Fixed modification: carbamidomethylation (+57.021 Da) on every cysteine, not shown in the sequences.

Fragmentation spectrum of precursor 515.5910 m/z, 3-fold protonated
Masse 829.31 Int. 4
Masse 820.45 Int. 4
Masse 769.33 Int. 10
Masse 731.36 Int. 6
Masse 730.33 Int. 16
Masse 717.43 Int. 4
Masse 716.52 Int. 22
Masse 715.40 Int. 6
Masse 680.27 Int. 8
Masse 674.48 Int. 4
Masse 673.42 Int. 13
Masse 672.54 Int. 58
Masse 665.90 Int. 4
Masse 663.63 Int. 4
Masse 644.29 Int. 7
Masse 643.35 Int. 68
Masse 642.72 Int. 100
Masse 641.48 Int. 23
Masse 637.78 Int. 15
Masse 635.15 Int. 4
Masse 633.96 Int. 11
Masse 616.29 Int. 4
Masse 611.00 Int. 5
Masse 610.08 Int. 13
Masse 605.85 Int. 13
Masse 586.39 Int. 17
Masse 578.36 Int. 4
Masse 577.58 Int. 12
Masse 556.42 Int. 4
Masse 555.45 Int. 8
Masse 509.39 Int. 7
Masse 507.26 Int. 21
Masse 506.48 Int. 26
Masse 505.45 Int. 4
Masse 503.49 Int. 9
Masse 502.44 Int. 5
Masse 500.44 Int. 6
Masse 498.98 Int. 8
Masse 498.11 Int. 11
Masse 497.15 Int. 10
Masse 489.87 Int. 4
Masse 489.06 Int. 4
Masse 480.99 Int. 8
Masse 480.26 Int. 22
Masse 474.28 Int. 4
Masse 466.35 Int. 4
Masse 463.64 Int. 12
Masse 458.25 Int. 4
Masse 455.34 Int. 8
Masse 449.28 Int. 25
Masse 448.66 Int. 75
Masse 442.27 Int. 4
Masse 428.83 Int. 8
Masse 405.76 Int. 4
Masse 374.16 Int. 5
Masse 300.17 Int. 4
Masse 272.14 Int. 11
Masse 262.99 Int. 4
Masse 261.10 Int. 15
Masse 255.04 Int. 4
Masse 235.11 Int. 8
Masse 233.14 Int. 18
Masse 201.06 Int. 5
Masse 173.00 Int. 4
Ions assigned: {"233.14": "a2 or y6-H2O 3+", "261.10": "b2", "502.44": "b4", "586.39": "y10 2+ or b5-NH3", "642.72": "b11 2+ or y11 2+", "643.35": "y5", "644.29": "y5 M+1", "716.52": "b6 or y12 2+", "829.31": "y7"}
Top candidate: LFIQTIDADHEDK (confident, 98%)
Monoisotopic mass: 1543.7518 Da; Precursor mass error: -0.4 ppm; Matched intensity: 31%; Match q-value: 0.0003; Neutral mass: 1543.751 Da

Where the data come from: The peptides come from proteins digested with trypsin. Tandem mass spectra were obtained by CID. Fragments were measured at unit resolution, so match them within 0.5 m/z.